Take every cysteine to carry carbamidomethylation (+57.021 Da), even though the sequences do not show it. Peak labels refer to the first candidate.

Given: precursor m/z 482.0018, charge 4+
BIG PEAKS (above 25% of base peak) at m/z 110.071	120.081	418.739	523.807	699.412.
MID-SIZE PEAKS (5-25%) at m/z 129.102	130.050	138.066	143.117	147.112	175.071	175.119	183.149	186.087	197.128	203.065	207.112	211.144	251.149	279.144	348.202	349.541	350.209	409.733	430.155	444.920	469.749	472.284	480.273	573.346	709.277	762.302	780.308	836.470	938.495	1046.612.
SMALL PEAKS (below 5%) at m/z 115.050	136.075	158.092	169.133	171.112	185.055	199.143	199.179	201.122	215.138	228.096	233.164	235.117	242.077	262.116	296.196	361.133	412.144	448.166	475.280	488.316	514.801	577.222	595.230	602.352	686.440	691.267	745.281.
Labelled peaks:
110.071 → Imm-H
120.081 → Imm-F
143.117 → internal AV-CO
158.092 → y1-NH3
169.133 → internal VP-CO
171.112 → internal AV
175.071 → a2
175.119 → y1
183.149 → internal PL-CO
185.055 → b2-H2O
186.087 → internal NA
197.128 → internal VP
201.122 → internal TV
203.065 → b2
211.144 → internal PL
235.117 → internal HP
242.077 → b3-H2O
251.149 → internal LH
262.116 → internal FN
348.202 → internal PLH
349.541 → y9+++
350.209 → y6++
361.133 → b4
409.733 → y7-H2O++
418.739 → y7++
430.155 → b5-H2O
448.166 → b5
475.280 → y8++
488.316 → y4
514.801 → y9-H2O++
523.807 → y9++
573.346 → y10++
577.222 → b6-H2O
595.230 → b6
691.267 → b7-H2O
699.412 → y6
709.277 → b7
762.302 → b8-H2O
780.308 → b8
836.470 → y7
1046.612 → y9
Proposed peptide: DSGTSFNAVPLHPNTVLR
Posterior probability: 99%
Mods: none
Elemental formula: C84H133N25O27
From protein: Zymogen granule membrane protein 16 (ZG16, O60844)
Protein's organism: Homo sapiens
Observed mass: 1923.978 Da

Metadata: Material from Homo sapiens was analysed. Conditions of this sample: material: colorectal tissue, microdissected cells (FFPE); clinical group: normal mucosa. Enzymatic digestion was performed using trypsin. Fragmentation was carried out by HCD.